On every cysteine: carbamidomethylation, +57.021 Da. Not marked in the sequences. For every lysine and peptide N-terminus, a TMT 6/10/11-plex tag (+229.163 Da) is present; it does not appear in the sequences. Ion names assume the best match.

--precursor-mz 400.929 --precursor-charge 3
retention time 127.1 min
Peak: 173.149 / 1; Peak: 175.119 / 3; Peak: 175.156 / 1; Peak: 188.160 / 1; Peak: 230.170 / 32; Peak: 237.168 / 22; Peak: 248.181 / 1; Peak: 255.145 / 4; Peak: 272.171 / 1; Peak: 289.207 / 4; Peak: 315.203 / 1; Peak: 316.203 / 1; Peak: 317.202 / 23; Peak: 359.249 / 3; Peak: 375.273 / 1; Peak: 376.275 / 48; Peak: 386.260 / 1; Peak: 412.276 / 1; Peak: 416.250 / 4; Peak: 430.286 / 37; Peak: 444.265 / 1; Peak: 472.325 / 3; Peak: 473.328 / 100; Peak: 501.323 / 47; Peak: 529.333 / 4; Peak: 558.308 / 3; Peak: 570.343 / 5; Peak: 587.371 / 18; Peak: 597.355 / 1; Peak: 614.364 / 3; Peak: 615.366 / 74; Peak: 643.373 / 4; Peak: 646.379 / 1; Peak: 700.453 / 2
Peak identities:
- 376.275: y1 +K
- 473.328: y2 +P
- 237.168: y2++
- 587.371: y3 +N
- 700.453: y4 +I
- 317.202: b1 +S
- 430.286: b2 +L
- 501.323: b3 +A
- 359.249: y1-NH3
- 570.343: y3-NH3
- 412.276: b2-H2O
- 289.207: a1
- 230.170: tag ion
Sequence: SLAINPK
Match confidence: 99%
Mods: only the fixed ones; Molecular formula: C49[13C]8H99N11[15N]2O14; Explained intensity: 75%; Protein: Talin-2 (TLN2, Q9Y4G6); Position in protein: 1621-1627; Precursor neutral mass: 1199.765 Da; Residues whose order the peaks leave open: none

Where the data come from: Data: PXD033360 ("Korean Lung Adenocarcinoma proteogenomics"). Sample source (organism): Homo sapiens. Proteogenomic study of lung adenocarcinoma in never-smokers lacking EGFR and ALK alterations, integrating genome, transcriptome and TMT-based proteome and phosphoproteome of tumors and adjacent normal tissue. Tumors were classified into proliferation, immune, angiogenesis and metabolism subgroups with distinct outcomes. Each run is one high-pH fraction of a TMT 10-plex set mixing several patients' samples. Sample conditions: material: lung tissue; clinical group: never-smoker lung adenocarcinoma without EGFR or ALK alteration; extract: tryptic peptides, high-pH reversed-phase fraction, global proteome; fraction: 18. Digestion was done with trypsin. Fragmentation by HCD; spectra measured on Q Exactive.